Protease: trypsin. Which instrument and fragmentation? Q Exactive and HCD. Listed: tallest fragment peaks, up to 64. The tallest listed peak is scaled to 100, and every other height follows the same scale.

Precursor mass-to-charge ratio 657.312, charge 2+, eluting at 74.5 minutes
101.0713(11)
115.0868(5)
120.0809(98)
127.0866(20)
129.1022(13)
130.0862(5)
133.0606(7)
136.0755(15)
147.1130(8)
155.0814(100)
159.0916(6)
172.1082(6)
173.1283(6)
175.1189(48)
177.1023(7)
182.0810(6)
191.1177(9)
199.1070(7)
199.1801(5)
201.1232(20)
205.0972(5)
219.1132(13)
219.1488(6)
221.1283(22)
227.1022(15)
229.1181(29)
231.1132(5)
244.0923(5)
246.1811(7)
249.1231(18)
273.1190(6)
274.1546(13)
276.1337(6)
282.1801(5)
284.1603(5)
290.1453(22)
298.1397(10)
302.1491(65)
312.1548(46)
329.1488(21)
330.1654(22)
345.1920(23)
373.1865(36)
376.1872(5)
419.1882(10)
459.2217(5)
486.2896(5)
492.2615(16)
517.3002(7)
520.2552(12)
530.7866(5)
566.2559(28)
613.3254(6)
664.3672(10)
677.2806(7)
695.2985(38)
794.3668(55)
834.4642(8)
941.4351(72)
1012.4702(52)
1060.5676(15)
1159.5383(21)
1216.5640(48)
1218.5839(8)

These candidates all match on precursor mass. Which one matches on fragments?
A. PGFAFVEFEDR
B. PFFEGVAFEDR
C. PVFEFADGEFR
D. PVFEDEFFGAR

Select A (PGFAFVEFEDR). Match counts for b and y ions: 14 for A, 5 for B, 2 for C and 2 for D.

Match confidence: secure
Fragment matches:
* 155.08 = b2
* 120.08 = immonium F
* 941.44 = y7
* 302.15 = b3
* 794.37 = y6
* 1012.47 = y8
* 175.12 = y1
* 1216.56 = y10
* 695.30 = y5
* 373.19 = b4
* 229.12 = internal VE
* 566.26 = y4
* 345.19 = a4
* 290.15 = y2
* 1159.54 = y9
* 127.09 = a2
* 201.12 = internal VE-CO
* 492.26 = a5
* 274.15 = a3
* 219.11 = internal FA
* 520.26 = b5
* 419.19 = y3
* 191.12 = internal FA-CO
* 177.10 = internal GF-CO
* 276.13 = internal GFA
* 273.12 = y2-NH3
* 205.10 = internal GF
* 376.19 = internal FVE